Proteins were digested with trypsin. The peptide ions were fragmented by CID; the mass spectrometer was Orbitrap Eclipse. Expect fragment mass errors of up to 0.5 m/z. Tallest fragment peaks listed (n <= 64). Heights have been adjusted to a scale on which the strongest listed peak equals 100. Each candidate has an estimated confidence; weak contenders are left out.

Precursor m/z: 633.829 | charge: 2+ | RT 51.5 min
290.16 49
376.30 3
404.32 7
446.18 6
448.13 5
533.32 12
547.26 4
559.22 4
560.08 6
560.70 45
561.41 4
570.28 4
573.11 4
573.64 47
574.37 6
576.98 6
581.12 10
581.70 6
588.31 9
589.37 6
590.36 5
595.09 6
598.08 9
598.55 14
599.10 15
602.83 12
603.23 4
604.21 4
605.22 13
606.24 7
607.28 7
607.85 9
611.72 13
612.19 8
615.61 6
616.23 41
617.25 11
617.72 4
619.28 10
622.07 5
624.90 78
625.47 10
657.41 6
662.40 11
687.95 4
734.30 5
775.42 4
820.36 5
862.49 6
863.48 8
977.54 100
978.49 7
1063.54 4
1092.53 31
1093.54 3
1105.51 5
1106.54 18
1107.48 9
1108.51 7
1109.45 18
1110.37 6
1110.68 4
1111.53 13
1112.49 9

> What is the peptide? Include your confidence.
1. (tmtpro)-VEELSDDR (confidence 99%)

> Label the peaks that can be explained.
290.16: y2; 605.22: y5; 734.30: y6; 863.48: y7; 404.32: b1; 533.32: b2; 662.40: b3; 775.42: b4; 862.49: b5; 977.54: b6; 1092.53: b7; 588.31: y5-NH3; 376.30: a1; 624.90: precursor-H2O++; 978.49: b6 iso1; 1093.54: b7 iso1

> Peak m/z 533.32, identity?
The ion b2 accounts for m/z 533.32: the first 2 residues (VE), charge 1+.

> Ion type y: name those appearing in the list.
y2, y5, y6 and y7.

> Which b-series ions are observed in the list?
b1, b2, b3, b4, b5, b6 and b7.

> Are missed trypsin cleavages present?
Zero missed sites.